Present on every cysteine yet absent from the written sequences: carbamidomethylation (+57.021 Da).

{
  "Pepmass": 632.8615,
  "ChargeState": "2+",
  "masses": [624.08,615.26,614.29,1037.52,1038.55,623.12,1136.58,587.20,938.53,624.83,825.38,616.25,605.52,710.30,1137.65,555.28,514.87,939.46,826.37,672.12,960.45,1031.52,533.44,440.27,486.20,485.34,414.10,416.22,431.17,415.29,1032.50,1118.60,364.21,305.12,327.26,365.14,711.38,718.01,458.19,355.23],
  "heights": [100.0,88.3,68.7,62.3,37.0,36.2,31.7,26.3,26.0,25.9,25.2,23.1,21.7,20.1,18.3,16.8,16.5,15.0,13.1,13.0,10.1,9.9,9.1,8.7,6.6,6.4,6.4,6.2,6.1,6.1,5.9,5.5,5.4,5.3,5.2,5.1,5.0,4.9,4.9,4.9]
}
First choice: KVVLDEYLASK
Probability correct: 99%
Other possibilities: none found
Modified residues: none; Calculated mass: 1263.7075 Da; Error: +0.8 ppm; Explained intensity: 54%; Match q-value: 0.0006; Residues the ladder does not order: E6-L8, S10-K11
Peak identities: 305.12 y3 | 710.30 y6 | 825.38 y7 | 938.53 y8 | 1037.52 y9 | 1136.58 y10 | 327.26 b3 | 440.27 b4 | 555.28 b5 | 960.45 b8 | 1031.52 b9 | 624.08 precursor-H2O^2+ | 624.83 precursor-NH3^2+ | 711.38 y6 13C | 826.37 y7 13C | 939.46 y8 13C | 1032.50 b9 13C | 1038.55 y9 13C | 1137.65 y10 13C

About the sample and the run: The biological material was derived from Arabidopsis thaliana. For digestion, trypsin was used. The data come from LTQ Orbitrap Velos. Fragment tolerance: 0.5 m/z.